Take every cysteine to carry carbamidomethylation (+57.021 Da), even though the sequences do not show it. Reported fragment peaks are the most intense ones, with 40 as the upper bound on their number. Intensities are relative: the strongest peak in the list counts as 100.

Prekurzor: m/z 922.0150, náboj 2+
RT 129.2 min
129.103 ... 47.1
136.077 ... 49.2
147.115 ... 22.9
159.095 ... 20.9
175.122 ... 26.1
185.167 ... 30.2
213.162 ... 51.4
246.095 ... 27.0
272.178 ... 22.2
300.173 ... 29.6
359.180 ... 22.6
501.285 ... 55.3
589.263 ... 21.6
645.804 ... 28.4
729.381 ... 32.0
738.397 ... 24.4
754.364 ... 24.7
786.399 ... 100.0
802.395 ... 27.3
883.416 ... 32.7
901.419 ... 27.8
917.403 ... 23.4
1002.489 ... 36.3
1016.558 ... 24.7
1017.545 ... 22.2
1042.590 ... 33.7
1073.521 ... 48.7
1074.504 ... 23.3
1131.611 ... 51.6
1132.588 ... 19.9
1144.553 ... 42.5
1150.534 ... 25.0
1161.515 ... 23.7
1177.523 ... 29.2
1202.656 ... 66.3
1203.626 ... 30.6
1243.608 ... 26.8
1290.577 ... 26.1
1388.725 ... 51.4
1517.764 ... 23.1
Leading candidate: LVLEWADSEVTLQALR - 99%
Modified residues: none | Calculated mass: 1841.9887 Da
Annotated peaks: 159.10: imm(W), 175.12: y1, 185.17: a2, 213.16: b2, 1016.56: y9, 1131.61: y10, 1202.66: y11, 1243.61: b11, 1388.73: y12, 1517.76: y13

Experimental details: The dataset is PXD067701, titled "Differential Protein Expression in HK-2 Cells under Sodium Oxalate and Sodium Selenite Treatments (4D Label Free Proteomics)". Organism: Homo sapiens. Sample details: strain: HK-2; material: cells. The digesting enzyme was trypsin. Acquired on Q Exactive with HCD.